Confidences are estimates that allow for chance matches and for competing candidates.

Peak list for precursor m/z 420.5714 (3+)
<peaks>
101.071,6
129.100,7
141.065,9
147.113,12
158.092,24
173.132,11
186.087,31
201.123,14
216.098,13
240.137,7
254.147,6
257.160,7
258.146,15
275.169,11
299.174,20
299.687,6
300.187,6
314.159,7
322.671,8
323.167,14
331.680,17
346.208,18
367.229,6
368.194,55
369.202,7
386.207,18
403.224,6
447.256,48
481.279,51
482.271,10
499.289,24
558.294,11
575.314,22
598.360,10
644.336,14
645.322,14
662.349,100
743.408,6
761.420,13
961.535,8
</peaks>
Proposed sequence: NALSLVSQTAQK
Reliability: 0.99
Modifications: none; Monoisotopic mass: 1258.6881 Da; Backbone bonds with an ion: 10 of 11; Measured neutral mass: 1258.692 Da; Order not shown by the fragments: N1-A2
Peak labels: [(147.113, "y1+ +K"), (275.169, "y2+ +Q"), (346.208, "y3+ +A"), (447.256, "y4+ +T"), (575.314, "y5+ +Q"), (662.349, "y6+ +S"), (331.680, "y6++"), (761.420, "y7+ +V"), (961.535, "y9+ +SL"), (481.279, "y9++"), (186.087, "b2+ +NA"), (299.174, "b3+ +L"), (386.207, "b4+ +S"), (499.289, "b5+ +L"), (598.360, "b6+ +V"), (129.100, "y1-H2O+"), (257.160, "y2-H2O+"), (258.146, "y2-NH3+"), (558.294, "y5-NH3+"), (644.336, "y6-H2O+"), (645.322, "y6-NH3+"), (322.671, "y6-H2O++"), (323.167, "y6-NH3++"), (743.408, "y7-H2O+"), (368.194, "b4-H2O+"), (482.271, "b5-NH3+"), (158.092, "a2+"), (173.132, "internal LS-CO"), (201.123, "internal LS"), (216.098, "internal SQ"), (300.187, "internal SLV"), (101.071, "imm. Q"), (369.202, "b4-H2O+ isotope")]

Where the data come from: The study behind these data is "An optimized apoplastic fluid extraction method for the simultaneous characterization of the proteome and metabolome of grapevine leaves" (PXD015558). This one is from Vitis vinifera. Sample details: material: leaf apoplastic fluid; extract: apoplastic proteins, methanol/ammonium acetate precipitated, in-gel trypsin digest. The proteins underwent trypsin digestion. Recorded on TripleTOF 6600.